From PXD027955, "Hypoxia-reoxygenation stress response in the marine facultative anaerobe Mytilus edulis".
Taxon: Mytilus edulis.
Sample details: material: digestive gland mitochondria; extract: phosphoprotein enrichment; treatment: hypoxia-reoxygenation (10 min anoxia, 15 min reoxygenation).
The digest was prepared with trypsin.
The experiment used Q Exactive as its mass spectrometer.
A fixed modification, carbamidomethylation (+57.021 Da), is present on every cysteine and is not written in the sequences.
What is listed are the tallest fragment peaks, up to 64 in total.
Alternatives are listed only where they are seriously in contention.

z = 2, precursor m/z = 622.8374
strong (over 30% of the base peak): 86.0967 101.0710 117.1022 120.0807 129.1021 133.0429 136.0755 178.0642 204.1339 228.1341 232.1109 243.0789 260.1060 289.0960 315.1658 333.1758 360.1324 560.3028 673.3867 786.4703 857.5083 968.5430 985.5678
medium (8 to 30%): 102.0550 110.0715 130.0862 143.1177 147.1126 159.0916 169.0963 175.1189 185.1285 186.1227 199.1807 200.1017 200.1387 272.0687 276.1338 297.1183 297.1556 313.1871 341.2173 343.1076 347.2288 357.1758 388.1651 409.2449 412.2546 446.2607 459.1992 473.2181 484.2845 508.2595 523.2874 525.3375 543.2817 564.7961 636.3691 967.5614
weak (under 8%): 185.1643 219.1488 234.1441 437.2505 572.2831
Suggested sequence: VCQALINIEGK
Posterior probability: 0.99
PTMs: only the fixed ones
Molecular formula: C53H93N15O17S
Theoretical neutral mass: 1243.6595 Da
Error: +0.6 ppm
Share of listed intensity explained: 72%
Bond coverage: 9 of 10
Neutral mass: 1243.660 Da
Order taken from the database: V1-C2
What each peak is:
86.0967 → Imm-L/I
101.0710 → Imm-Q
102.0550 → Imm-E
129.1021 → y1-H2O+
130.0862 → y1-NH3+
133.0429 → Imm-C(cam)
147.1126 → y1+
185.1285 → int. AL
186.1227 → y2-H2O+
200.1017 → int. QA
200.1387 → int. IN-CO
204.1339 → y2+
228.1341 → int. IN
232.1109 → a2+
260.1060 → b2+
289.0960 → int. CQ
313.1871 → int. QAL
315.1658 → y3-H2O+
333.1758 → y3+
341.2173 → int. LIN
357.1758 → int. NIE
360.1324 → int. CQA
388.1651 → b3+
412.2546 → int. ALIN
446.2607 → y4+
459.1992 → b4+
473.2181 → int. CQAL
484.2845 → y9-H2O++
543.2817 → y5-NH3+
560.3028 → y5+
572.2831 → b5+
673.3867 → y6+
786.4703 → y7+
857.5083 → y8+
967.5614 → y9-H2O+
968.5430 → y9-NH3+
985.5678 → y9+